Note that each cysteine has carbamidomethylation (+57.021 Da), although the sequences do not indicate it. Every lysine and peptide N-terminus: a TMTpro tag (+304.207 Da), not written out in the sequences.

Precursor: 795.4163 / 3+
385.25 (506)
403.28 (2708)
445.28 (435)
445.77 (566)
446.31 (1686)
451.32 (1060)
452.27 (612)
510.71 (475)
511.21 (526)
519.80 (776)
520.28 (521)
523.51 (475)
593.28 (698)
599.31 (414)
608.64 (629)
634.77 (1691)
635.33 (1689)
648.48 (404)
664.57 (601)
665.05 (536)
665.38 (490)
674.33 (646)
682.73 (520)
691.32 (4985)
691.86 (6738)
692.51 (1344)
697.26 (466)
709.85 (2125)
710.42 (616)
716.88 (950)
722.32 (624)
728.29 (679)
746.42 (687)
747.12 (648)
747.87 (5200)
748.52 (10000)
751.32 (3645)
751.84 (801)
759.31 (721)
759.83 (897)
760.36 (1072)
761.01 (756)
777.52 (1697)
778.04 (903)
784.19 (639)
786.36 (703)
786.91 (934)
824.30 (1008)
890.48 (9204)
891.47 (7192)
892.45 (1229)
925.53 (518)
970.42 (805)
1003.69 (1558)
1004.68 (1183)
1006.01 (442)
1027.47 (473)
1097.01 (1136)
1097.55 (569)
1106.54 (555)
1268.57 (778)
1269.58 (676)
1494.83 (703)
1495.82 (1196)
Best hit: FADGETLDDLLPEAFATVR
Match probability: 99%
Chemical formula: C101[13C]7H167N23[15N]2O35
Error: +1.6 ppm
Bond coverage: 9 of 18
From protein: Protein translocase subunit SecA (secA, A0A291Q9L4)
Residues: 52-70
Organism: Streptomyces formicae
Neutral mass: 2383.227 Da
Order not shown by the fragments: F1-A2, D3-E5, L7-D9, P12-E13, A16-R19
Ions assigned:
445.77,y8^2
446.31,y4
523.51,b2
593.28,y5
634.77,b9^2
664.57,y6
691.32,b10^2
747.87,b11^2
824.30,b5
890.48,y8
925.53,b6
970.42,b15^2
1003.69,y9
1004.68,y9 13C
1097.01,b18-H2O^2 or b18-NH3^2
1268.57,b9
1269.58,b9 13C
1494.83,b11

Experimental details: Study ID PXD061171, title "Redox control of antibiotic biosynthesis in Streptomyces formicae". Sampled organism(s): Streptomyces formicae. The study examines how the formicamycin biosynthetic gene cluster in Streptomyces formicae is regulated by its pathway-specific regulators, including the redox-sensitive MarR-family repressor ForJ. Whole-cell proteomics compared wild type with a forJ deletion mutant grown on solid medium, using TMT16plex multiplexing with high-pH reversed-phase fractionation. Cleavage enzyme: trypsin. MS/MS on Orbitrap Eclipse, fragmentation by CID. MS2 resolution: low (0.5 m/z tolerance).